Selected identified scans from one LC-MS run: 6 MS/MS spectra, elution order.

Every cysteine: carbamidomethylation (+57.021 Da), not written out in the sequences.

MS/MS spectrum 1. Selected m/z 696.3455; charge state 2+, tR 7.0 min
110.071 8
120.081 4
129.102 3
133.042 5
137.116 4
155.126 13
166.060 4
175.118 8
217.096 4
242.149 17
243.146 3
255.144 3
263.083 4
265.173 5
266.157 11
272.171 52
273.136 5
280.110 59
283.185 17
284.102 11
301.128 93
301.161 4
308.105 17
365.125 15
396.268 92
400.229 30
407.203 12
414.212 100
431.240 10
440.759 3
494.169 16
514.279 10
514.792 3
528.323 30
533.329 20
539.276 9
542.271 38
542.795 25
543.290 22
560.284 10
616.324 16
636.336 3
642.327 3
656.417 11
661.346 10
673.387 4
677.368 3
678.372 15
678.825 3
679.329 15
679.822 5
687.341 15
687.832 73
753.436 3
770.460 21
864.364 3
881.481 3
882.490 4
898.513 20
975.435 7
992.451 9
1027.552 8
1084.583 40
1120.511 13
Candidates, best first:
#1 CFGEQNKKQPR (prob. 0.99)
Modified residues: only the fixed ones
Precursor error: -0.8 ppm
Protein: Aminoacyl tRNA synthase complex-interacting multifunctional protein 2 (AIMP2, Q13155)
Residues: 168-178
Matched peaks: 120.081 -> imm F, 133.042 -> a1, 175.118 -> y1, 243.146 -> int. NK, 255.144 -> y2-NH3, 272.171 -> y2, 280.110 -> a2, 308.105 -> b2, 365.125 -> b3, 400.229 -> y3, 494.169 -> b4, 514.279 -> y8²⁺, 528.323 -> y4, 542.795 -> y9²⁺, 616.324 -> y10²⁺, 656.417 -> y5, 687.341 -> precursor-H2O²⁺, 687.832 -> precursor-NH3²⁺, 753.436 -> y6-NH3, 770.460 -> y6, 864.364 -> b7, 881.481 -> y7-NH3, 898.513 -> y7, 975.435 -> b8-NH3, 992.451 -> b8, 1027.552 -> y8, 1084.583 -> y9, 1120.511 -> b9

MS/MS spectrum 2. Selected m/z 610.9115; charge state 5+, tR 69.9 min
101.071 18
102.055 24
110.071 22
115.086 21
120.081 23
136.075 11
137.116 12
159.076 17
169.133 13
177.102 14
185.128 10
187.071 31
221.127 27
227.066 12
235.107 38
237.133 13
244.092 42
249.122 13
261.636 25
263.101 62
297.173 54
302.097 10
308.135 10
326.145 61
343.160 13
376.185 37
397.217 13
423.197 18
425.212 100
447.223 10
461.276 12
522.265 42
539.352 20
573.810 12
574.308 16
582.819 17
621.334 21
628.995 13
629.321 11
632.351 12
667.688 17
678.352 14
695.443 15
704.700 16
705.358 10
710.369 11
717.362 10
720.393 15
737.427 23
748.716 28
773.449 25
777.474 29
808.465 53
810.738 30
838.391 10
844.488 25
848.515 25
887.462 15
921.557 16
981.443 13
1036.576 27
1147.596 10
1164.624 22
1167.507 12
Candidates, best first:
#1 STHVPVGEDQVQHM[+15.9949]ELVQDLAQGFNKK (prob. 0.90)
Modified residues: oxidation on M14
Precursor error: +9.3 ppm
Protein: Tryptophan--tRNA ligase, mitochondrial (WARS2, Q9UGM6)
Residues: 173-199
Matched peaks: 101.071 -> imm Q, 102.055 -> imm E, 110.071 -> imm H, 120.081 -> imm F, 261.636 -> b5²⁺, 297.173 -> y5²⁺, 302.097 -> int. GED, 308.135 -> b3-H2O, 326.145 -> b3, 343.160 -> int. DQV, 397.217 -> a4, 425.212 -> b4, 522.265 -> b5, 621.334 -> b6, 667.688 -> y17³⁺, 678.352 -> b7, 710.369 -> y18³⁺, 748.716 -> y19³⁺, 810.738 -> y21³⁺, 887.462 -> y15²⁺

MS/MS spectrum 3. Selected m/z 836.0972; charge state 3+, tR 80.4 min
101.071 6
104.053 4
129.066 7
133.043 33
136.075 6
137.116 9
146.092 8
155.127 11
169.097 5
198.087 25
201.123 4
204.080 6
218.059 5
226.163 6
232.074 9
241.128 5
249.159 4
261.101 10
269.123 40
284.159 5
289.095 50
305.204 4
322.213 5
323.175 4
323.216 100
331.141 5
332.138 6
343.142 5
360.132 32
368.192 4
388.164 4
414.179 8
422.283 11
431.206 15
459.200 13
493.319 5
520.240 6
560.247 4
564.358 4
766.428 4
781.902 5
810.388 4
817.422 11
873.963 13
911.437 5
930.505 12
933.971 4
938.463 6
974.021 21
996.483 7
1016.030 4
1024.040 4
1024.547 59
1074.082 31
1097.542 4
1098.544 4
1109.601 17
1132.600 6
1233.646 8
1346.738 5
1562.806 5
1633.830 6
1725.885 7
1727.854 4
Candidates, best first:
#1 AGCAVTSLLASELTKDDAM[+15.9949]AAVPAK (prob. 0.90)
Modified residues: oxidation on M19
Precursor error: +9.7 ppm
Protein: Protein diaphanous homolog 1 (DIAPH1, O60610)
Residues: 1225-1249
Matched peaks: 101.071 -> a2, 104.053 -> imm M, 129.066 -> b2, 201.123 -> y2-NH3, 261.101 -> a3, 289.095 -> b3, 360.132 -> b4, 781.902 -> y15²⁺, 817.422 -> y16²⁺, 873.963 -> y17²⁺, 930.505 -> y18²⁺, 974.021 -> y19²⁺, 1016.030 -> y20-NH3²⁺, 1024.547 -> y20²⁺, 1074.082 -> y21²⁺, 1109.601 -> y22²⁺, 1233.646 -> y12, 1562.806 -> y15, 1633.830 -> y16

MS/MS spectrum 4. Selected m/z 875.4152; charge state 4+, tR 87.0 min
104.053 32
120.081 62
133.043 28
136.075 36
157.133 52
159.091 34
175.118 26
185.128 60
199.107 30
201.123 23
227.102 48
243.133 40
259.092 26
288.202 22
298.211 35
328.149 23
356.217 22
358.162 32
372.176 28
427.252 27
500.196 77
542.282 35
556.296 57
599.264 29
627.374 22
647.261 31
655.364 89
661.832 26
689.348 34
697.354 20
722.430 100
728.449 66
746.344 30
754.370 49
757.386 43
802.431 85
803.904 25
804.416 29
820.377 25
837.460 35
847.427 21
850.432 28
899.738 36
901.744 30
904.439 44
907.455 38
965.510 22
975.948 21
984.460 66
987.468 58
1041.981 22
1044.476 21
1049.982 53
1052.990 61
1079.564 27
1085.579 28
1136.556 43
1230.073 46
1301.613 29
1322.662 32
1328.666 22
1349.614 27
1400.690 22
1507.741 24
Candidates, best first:
#1 ALIEEVFPETGDVMCNSVNAGWNQDPTHVIR (prob. 0.99)
Modified residues: only the fixed ones
Precursor error: -0.8 ppm
Protein: BTB/POZ domain-containing protein KCTD15 (KCTD15, Q96SI1)
Residues: 188-218
Matched peaks: 104.053 -> imm M, 120.081 -> imm F, 133.043 -> imm C(cam), 157.133 -> a2, 159.091 -> imm W, 175.118 -> y1, 185.128 -> b2, 199.107 -> int. PT, 227.102 -> int. PE, 243.133 -> int. IE, 259.092 -> int. EE, 288.202 -> y2, 298.211 -> b3, 328.149 -> int. PET, 356.217 -> int. LIE, 358.162 -> int. EEV, 372.176 -> int. IEE, 427.252 -> b4, 500.196 -> int. PETGD, 556.296 -> b5, 599.264 -> int. PETGDV, 627.374 -> a6, 655.364 -> b6, 661.832 -> y11²⁺, 697.354 -> y12²⁺, 722.430 -> y6, 754.370 -> y13²⁺, 802.431 -> b7, 803.904 -> y14²⁺, 837.460 -> y7, 847.427 -> y15²⁺, 899.738 -> y24³⁺, 904.439 -> y16²⁺, 965.510 -> y8, 975.948 -> y17-NH3²⁺, 984.460 -> y17²⁺, 1049.982 -> y18²⁺, 1079.564 -> y9, 1301.613 -> b12, 1322.662 -> y11, 1400.690 -> b13, 1507.741 -> y13

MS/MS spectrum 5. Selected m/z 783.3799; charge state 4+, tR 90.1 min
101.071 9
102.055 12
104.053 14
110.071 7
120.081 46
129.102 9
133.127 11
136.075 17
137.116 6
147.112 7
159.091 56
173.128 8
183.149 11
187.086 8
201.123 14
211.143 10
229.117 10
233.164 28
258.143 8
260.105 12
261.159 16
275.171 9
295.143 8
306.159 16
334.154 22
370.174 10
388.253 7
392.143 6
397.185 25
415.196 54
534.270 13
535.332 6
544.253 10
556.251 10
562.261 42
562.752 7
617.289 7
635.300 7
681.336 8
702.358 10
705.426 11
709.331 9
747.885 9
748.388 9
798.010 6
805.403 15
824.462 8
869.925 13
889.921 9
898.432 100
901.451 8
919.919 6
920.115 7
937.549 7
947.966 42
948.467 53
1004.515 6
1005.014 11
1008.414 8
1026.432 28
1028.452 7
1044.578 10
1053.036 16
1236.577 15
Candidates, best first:
#1 LFSASEFEDPLVGEDTERANSMGLFLQK (prob. 0.99)
Modified residues: none
Precursor error: -1.9 ppm
Protein: Squalene synthase (FDFT1, P37268)
Residues: 186-213
Matched peaks: 101.071 -> imm Q, 102.055 -> imm E, 104.053 -> imm M, 120.081 -> imm F, 129.102 -> y1-H2O, 147.112 -> y1, 183.149 -> int. PL-CO, 211.143 -> int. PL, 233.164 -> a2, 258.143 -> y2-NH3, 261.159 -> b2, 275.171 -> y2, 388.253 -> y3, 392.143 -> int. FED, 617.289 -> b6-H2O, 635.300 -> b6, 702.358 -> y19³⁺, 705.426 -> y6, 747.885 -> y13²⁺, 748.388 -> y13²⁺ 13C, 805.403 -> y14²⁺, 869.925 -> y15²⁺, 889.921 -> y16-NH3²⁺, 898.432 -> y16²⁺, 947.966 -> y17²⁺, 948.467 -> y17²⁺ 13C, 1004.515 -> y18²⁺, 1005.014 -> y18²⁺ 13C, 1026.432 -> b9, 1053.036 -> y19²⁺, 1236.577 -> b11

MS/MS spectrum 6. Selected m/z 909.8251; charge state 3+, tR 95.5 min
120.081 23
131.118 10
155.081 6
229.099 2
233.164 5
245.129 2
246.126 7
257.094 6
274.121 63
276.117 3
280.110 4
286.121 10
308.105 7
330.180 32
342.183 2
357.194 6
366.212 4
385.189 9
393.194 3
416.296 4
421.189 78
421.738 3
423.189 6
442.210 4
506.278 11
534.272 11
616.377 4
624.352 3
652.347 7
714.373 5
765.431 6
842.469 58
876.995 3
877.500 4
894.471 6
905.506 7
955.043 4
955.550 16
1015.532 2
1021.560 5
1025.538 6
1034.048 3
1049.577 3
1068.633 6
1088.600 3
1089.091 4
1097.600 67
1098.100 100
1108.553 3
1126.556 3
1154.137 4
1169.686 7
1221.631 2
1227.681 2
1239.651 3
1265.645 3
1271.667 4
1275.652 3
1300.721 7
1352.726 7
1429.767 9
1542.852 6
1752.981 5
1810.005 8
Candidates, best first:
#1 ICFIPGMVGPILEMTLIPEAELRK (prob. 0.99)
Modified residues: only the fixed ones
Precursor error: -1.4 ppm
Protein: Dedicator of cytokinesis protein 2 (DOCK2, Q92608)
Residues: 1082-1105
Matched peaks: 120.081 -> imm F, 155.081 -> int. PG, 246.126 -> a2, 274.121 -> b2, 280.110 -> int. CF-CO, 286.121 -> int. PGM, 308.105 -> int. CF, 385.189 -> int. PGMV, 393.194 -> a3, 416.296 -> y3, 421.189 -> b3, 421.738 -> y7²⁺, 442.210 -> int. PGMVG, 506.278 -> a4, 534.272 -> b4, 616.377 -> y5, 842.469 -> y7, 876.995 -> y15²⁺, 877.500 -> y15²⁺ 13C, 905.506 -> y16²⁺, 955.043 -> y17²⁺, 955.550 -> y8, 1068.633 -> y9, 1088.600 -> y20-H2O²⁺, 1089.091 -> y20-NH3²⁺, 1097.600 -> y20²⁺, 1098.100 -> y20²⁺ 13C, 1154.137 -> y21²⁺, 1169.686 -> y10, 1227.681 -> y22²⁺, 1300.721 -> y11, 1429.767 -> y12, 1542.852 -> y13, 1752.981 -> y15, 1810.005 -> y16

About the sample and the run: The sample was sourced from Homo sapiens. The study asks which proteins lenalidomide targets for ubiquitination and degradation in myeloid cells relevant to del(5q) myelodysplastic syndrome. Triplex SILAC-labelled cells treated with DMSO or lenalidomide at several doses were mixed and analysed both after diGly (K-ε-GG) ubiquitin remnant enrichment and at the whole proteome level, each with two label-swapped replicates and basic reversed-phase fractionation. Sample details: extract: whole proteome; method: triplex SILAC (light/medium/heavy), basic reversed-phase fractionation, Q Exactive; silac mix: light lenalidomide 1 uM, medium lenalidomide 10 uM, heavy DMSO; fraction: 12. The digesting enzyme was trypsin. The experiment used HCD for fragmentation.